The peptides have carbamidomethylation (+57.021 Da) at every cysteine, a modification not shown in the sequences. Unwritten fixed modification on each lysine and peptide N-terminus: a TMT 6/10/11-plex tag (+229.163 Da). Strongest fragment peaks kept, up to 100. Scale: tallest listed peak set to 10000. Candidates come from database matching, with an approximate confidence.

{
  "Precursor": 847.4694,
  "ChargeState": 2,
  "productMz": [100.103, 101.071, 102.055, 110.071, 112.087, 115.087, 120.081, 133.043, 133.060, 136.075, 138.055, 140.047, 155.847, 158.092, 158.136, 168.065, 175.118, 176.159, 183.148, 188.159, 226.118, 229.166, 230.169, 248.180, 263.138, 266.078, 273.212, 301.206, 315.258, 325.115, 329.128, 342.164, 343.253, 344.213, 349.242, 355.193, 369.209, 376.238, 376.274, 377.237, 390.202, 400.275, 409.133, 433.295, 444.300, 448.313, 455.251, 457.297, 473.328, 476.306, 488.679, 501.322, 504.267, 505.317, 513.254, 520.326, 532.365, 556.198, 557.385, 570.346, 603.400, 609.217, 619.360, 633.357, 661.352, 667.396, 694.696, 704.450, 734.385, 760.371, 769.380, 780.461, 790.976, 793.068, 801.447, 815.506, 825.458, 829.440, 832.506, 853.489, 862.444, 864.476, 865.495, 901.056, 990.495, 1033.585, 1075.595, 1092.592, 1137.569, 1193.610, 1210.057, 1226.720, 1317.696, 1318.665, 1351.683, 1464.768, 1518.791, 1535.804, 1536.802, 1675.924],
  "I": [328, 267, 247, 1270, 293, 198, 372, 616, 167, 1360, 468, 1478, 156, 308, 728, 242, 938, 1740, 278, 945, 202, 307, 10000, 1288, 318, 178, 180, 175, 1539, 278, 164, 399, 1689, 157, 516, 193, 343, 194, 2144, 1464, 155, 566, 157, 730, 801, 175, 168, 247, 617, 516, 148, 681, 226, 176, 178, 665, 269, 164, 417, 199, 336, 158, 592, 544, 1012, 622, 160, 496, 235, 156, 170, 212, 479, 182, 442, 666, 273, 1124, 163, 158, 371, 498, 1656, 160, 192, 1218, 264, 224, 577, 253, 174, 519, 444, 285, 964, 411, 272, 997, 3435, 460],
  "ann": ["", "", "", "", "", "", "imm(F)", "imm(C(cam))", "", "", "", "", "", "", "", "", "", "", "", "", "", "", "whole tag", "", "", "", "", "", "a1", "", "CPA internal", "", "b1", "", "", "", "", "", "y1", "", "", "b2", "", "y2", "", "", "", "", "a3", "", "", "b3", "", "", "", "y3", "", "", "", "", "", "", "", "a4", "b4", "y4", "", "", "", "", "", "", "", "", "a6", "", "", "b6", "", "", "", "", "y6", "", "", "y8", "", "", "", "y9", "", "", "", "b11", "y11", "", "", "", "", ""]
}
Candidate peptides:
* LGTCPAPTFSGK (confidence 99%)
Mods: only the fixed ones; Formula: C70[13C]8H126N16[15N]2O21S; Mass error: -1.9 ppm; Backbone bonds with an ion: 9 of 11; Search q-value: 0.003; From protein: WAP domain-containing protein (NEMVEDRAFT_v1g113727, A7SCV5); Organism: Nematostella vectensis; Stretches of unproven order: P5-A6, P7-T8

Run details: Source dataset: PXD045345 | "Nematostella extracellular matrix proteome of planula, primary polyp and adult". Species of origin: Nematostella vectensis. Sample details: material: decellularized mesoglea (extracellular matrix). Proteins were cut into peptides with trypsin. Instrument | Q Exactive.